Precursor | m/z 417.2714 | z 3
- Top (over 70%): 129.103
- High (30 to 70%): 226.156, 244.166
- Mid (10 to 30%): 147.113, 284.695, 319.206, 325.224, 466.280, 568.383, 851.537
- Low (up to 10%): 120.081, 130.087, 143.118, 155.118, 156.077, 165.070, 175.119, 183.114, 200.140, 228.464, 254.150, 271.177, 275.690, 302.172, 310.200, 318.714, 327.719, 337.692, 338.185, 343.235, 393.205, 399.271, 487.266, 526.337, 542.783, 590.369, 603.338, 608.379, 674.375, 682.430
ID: KAAKPSVPKVPK [firm, 99%]
Modifications: none | Formula: C58H104N16O14 | Theoretical neutral mass: 1248.7918 Da | Precursor mass error: +0.5 ppm | Explained intensity: 68% | Bond coverage: 7 of 11 | Protein match: Histone H1.10 (H1-10, Q92522) | Protein's organism: Homo sapiens | Precursor neutral mass: 1248.792 Da
Annotation:
147.113	y1
244.166	y2
343.235	y3
568.383	y5
284.695	y5^2
851.537	y8
200.140	b2
271.177	b3
399.271	b4
682.430	b7
129.103	y1-H2O
130.087	y1-NH3
226.156	y2-H2O
325.224	y3-H2O
183.114	b2-NH3
254.150	b3-NH3
608.379	internal PSVPKV

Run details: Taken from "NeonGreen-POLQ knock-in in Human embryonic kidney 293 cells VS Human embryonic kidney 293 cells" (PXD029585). Taxon: Homo sapiens. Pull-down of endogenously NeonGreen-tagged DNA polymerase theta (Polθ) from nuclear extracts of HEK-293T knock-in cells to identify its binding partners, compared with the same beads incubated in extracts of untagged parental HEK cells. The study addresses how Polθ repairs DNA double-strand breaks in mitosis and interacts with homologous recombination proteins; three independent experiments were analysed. Recorded for this sample: strain: HEK-293T; material: nuclear extract; extract: mNeonGreen-Trap immunoprecipitation. The digest was prepared with trypsin. Spectra from Orbitrap Exploris 480, fragmentation method HCD.